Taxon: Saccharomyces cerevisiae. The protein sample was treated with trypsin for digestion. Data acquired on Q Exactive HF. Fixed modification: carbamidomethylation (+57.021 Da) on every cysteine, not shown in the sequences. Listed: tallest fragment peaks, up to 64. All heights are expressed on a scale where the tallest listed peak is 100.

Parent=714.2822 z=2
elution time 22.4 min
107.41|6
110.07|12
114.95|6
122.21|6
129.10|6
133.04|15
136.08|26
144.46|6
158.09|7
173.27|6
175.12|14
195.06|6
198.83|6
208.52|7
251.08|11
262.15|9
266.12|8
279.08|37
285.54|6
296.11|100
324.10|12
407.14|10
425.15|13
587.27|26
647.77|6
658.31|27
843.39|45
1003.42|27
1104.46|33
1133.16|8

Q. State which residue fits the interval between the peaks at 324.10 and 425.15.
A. Gap 101.05: threonine (T), residue mass 101.05.

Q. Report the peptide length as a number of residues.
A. Its length is 12 residues.

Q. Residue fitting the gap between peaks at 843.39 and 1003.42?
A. For a gap of 160.03, the match is cysteine (C) with carbamidomethylation, with residue mass 160.03.

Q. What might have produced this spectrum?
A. CYTCGQAGHMSR - 0.99

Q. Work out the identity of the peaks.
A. a2 at 296.11, y8 at 843.39, y10 at 1104.46, y6 at 658.31, y9 at 1003.42, y5 at 587.27, immonium Y at 136.08, a1 at 133.04, y1 at 175.12, b3 at 425.15, immonium H at 110.07, b2 at 324.10, b3-H2O at 407.14, y2 at 262.15, internal AGH at 266.12, y1-NH3 at 158.09

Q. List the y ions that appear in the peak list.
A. y1, y2, y5, y6, y8, y9 and y10.